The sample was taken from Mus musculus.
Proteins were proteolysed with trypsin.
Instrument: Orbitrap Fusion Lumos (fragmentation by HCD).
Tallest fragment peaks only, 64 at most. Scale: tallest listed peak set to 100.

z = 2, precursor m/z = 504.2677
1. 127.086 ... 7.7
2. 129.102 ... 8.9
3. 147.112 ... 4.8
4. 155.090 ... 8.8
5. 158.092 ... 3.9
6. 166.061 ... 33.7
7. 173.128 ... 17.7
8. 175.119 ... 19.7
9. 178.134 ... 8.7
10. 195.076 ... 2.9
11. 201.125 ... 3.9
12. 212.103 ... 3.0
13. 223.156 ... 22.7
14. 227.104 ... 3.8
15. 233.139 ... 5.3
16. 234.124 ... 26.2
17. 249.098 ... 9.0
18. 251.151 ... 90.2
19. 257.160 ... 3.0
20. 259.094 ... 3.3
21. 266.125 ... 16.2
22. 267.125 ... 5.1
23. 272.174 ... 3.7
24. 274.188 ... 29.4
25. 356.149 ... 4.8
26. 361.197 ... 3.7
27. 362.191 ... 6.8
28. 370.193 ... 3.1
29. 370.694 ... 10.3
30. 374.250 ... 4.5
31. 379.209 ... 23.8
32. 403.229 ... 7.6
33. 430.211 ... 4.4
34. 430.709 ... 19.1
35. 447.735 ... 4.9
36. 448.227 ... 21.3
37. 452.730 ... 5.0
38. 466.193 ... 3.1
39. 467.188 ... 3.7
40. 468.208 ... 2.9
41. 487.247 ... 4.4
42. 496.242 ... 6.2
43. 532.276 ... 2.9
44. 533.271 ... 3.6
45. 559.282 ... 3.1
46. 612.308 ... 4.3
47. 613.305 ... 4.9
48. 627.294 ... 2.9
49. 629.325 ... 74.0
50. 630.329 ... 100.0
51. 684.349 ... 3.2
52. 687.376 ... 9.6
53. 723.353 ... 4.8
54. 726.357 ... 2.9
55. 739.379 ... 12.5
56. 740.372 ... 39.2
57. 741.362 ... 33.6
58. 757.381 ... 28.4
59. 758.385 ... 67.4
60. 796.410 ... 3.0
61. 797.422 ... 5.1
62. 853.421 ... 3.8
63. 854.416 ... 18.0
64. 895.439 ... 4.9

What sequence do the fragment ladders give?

Given a precursor m/z of 504.2677 and a charge of 2+, the neutral mass equals 1006.521 Da.

Starting from water plus a proton (19.018), the y series reads from the C-terminus:
y1 175.119: +156.101 = R
y2 274.188: +99.069 = V
y3 403.229: +129.041 = E
y4 532.276: +129.047 = E
y5 629.325: +97.049 = P
y6 757.381: +128.056 = Q
From: last y ion; to: whole peptide (MH+); difference: 250.15 = maybe H + L/I; order not shown

Here is the b series, read from the N-terminus and starting from a proton (1.007):
b2 251.151: +250.144 = maybe H + L/I; order not shown
b3 379.209: +128.058 = Q

What the steps support is [250.144 Da]QPEEVR; they leave the rest open.

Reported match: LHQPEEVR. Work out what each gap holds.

250.144 = LH (calculated 250.143)
Total: 1006.520 Da calculated, 1006.521 Da from the precursor.

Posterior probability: 0.99
Labelled peaks:
y1	175.119
y2	274.188
y3	403.229
y4	532.276
y5	629.325
y6	757.381
b2	251.151
b3	379.209
y1-17	158.092
y2-17	257.160
y6-18	739.379
y6-18^2	370.193
b2-18	233.139
b3-18	361.197
a2	223.156
int. PE	227.104
int. EE	259.094
int. HQ	266.125